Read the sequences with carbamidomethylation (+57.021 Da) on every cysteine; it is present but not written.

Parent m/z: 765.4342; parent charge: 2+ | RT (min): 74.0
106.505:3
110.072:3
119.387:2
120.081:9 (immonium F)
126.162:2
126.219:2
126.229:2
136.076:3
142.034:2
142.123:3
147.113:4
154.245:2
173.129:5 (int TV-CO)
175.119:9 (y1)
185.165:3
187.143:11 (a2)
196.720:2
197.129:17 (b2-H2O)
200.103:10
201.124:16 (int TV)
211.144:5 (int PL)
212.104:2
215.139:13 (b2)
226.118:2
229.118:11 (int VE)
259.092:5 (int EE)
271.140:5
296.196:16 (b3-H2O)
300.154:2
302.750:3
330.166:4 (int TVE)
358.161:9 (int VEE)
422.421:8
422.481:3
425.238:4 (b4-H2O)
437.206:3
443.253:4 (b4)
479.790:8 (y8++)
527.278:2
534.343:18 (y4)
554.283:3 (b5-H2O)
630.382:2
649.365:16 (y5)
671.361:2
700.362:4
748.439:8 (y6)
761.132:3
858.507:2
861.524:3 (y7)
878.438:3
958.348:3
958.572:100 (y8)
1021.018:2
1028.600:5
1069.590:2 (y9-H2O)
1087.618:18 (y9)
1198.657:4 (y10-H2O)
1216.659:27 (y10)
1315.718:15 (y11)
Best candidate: LTVEEPLVDFVIR
Posterior probability: 99%
Calculated monoisotopic mass: 1528.8501 Da | Cleavages seen: 9 of 12 | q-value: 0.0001 | Order not shown by the fragments: L1-T2, F10-I12

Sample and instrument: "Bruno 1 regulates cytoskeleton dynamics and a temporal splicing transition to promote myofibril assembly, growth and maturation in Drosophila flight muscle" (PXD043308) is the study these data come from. Species sampled: Drosophila melanogaster. Sample conditions: material: flight muscle. Enzyme used for proteolysis: trypsin. MS/MS on Q Exactive HF, fragmentation by HCD.